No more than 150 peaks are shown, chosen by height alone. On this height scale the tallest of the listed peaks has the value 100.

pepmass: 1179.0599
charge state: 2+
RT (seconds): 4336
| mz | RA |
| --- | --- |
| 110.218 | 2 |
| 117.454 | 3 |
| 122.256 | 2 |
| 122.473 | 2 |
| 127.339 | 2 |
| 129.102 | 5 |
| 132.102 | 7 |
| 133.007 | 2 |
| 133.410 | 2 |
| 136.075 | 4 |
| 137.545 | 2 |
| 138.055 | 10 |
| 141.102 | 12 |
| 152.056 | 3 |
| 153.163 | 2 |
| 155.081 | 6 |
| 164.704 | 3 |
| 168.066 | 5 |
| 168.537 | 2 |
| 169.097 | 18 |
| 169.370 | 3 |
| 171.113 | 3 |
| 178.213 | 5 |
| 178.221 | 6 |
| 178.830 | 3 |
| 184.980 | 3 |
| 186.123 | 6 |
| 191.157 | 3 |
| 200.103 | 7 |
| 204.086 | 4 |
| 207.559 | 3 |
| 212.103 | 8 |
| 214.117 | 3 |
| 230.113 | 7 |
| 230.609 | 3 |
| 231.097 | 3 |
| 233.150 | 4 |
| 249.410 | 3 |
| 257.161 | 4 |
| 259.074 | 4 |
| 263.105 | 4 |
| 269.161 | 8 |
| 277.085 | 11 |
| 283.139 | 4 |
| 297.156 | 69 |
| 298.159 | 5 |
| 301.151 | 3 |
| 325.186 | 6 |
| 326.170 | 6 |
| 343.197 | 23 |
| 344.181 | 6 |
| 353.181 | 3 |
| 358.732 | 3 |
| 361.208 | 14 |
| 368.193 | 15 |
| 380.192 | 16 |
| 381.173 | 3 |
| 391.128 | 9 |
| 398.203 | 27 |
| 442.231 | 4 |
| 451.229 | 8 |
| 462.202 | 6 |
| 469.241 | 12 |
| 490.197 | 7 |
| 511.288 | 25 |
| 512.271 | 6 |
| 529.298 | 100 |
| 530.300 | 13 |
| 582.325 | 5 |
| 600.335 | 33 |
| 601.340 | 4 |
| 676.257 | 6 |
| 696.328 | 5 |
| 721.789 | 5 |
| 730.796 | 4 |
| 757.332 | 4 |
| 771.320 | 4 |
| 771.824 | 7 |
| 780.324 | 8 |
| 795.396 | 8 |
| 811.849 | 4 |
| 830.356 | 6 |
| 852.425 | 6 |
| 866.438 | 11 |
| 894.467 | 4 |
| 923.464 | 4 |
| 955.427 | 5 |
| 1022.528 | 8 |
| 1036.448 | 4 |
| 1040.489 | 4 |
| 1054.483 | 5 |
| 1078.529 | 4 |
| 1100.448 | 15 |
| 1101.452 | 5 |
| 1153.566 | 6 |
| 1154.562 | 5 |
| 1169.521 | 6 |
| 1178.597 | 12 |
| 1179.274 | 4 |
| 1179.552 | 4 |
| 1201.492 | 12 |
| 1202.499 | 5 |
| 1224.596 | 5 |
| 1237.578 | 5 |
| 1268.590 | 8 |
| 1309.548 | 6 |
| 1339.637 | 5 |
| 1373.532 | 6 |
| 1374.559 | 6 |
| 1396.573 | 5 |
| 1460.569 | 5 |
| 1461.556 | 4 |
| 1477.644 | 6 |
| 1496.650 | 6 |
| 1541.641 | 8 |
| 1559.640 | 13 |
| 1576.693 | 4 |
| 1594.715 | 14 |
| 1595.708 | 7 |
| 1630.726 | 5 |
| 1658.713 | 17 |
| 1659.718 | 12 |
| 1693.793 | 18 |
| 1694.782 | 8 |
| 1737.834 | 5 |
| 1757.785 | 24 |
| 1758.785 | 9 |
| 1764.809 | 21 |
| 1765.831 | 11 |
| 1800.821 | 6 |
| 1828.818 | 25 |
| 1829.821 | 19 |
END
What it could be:
#1 M(+15.99)ENVDAMGVHTGDSVVVAPAQTL, firm, 99%
Modifications: oxidation on M1; Monoisotopic mass: 2356.1039 Da; Mass error: +0.6 ppm; Explained intensity: 68%; From protein: Carbamoyl-phosphate synthase [ammonia], mitochondrial (CPS1, P31327); Residues: 650-672; Organism: Homo sapiens
What each peak is: 132.102 (y(1)), 233.150 (y(2)), 361.208 (y(3)), 529.298 (y(5)), 600.335 (y(6)), 277.085 (b(2)), 391.128 (b(3)), 490.197 (b(4)), 676.257 (b(6)), 1100.448 (b(10)), 1201.492 (b(11)), 1373.532 (b(13)), 1460.569 (b(14)), 730.796 (b(14)²⁺), 1559.640 (b(15)), 780.324 (b(15)²⁺), 1658.713 (b(16)), 1757.785 (b(17)), 1828.818 (b(18)), 343.197 (y(3)-H2O), 344.181 (y(3)-NH3), 511.288 (y(5)-H2O), 512.271 (y(5)-NH3), 582.325 (y(6)-H2O), 259.074 (b(2)-H2O), 1036.448 (b(10)-CH4SO), 1309.548 (b(13)-CH4SO), 1396.573 (b(14)-CH4SO), 721.789 (b(14)-H2O²⁺), 1541.641 (b(15)-H2O), 771.320 (b(15)-H2O²⁺), 1594.715 (b(16)-CH4SO), 1693.793 (b(17)-CH4SO), 1764.809 (b(18)-CH4SO), 1054.483 (b(21)-NH3²⁺), 462.202 (a(4)), 1630.726 (a(16)), 1800.821 (a(18)), 141.102 (int AP-CO), 169.097 (int AP), 171.113 (int VA), 186.123 (int NV-CO), 200.103 (int AQ), 212.103 (int QT-H2O), 214.117 (int NV), 230.113 (int QT), 283.139 (int AQT-H2O), 297.156 (int PAQ), 301.151 (int AQT), 368.193 (int APAQ), 398.203 (int PAQT), 298.159 (int PAQ isotope), 530.300 (y(5) isotope), 601.340 (y(6) isotope), 771.824 (b(15)-H2O²⁺ isotope), 1101.452 (b(10) isotope), 1202.499 (b(11) isotope), 1595.708 (b(16)-CH4SO isotope), 1659.718 (b(16) isotope), 1758.785 (b(17) isotope), 1829.821 (b(18) isotope)

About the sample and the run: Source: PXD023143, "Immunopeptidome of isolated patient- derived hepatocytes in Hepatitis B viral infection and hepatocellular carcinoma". Species of origin: Homo sapiens. Experimental condition: extract: HLA-I bound peptides (immunoprecipitation). Take into account that no protease digestion was applied to these peptides. Which instrument and fragmentation? Orbitrap Fusion Lumos and HCD.